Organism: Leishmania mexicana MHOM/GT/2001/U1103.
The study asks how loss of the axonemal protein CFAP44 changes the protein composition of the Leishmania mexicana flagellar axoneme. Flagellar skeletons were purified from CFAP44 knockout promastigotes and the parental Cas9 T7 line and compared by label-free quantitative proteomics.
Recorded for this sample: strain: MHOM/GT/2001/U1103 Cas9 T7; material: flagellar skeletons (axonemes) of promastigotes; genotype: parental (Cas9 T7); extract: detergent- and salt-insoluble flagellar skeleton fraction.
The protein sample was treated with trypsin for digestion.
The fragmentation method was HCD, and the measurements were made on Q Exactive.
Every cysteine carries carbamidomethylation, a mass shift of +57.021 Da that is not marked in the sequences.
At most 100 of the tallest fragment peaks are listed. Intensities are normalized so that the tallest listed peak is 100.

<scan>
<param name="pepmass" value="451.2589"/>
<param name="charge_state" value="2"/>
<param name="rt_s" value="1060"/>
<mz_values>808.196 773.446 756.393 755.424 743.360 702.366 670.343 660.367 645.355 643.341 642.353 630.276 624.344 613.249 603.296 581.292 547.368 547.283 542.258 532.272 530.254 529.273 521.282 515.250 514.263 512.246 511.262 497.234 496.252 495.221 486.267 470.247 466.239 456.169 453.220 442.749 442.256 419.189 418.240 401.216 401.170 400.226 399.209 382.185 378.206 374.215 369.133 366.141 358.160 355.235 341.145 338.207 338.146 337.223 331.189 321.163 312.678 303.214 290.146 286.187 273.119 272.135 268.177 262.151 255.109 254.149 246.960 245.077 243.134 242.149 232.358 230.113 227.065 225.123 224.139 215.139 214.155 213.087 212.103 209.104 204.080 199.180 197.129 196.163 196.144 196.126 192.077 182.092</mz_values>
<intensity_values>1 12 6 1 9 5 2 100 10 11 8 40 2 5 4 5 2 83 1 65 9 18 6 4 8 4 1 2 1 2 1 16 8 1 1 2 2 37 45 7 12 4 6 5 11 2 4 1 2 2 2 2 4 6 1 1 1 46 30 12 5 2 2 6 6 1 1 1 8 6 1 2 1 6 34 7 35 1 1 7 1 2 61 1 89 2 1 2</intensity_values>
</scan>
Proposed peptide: QLLEDRK (99%)
Modifications: none | Elemental formula: C38H68N12O13 | Backbone bonds with an ion: 6 of 6 | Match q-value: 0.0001 | Protein: Uncharacterized protein (LMXM_32_2440, E9B483) | Residues: 343-349 | Organism: Leishmania mexicana | Stretches of unproven order: none
Fragment annotation:
mz,ion
303.214,y2
418.240,y3
547.283,y4
660.367,y5
773.446,y6
242.149,b2
355.235,b3
378.206,b6++
286.187,y2-NH3
400.226,y3-H2O
401.216,y3-NH3
529.273,y4-H2O
530.254,y4-NH3
642.353,y5-H2O
643.341,y5-NH3
224.139,b2-H2O
225.123,b2-NH3
337.223,b3-H2O
338.207,b3-NH3
581.292,b5-H2O
214.155,a2
442.256,parent-H2O++
442.749,parent-NH3++
215.139,LE-CO internal
227.065,ED-H2O internal
243.134,LE internal
245.077,ED internal
272.135,DR internal
358.160,LED internal
514.263,LEDR internal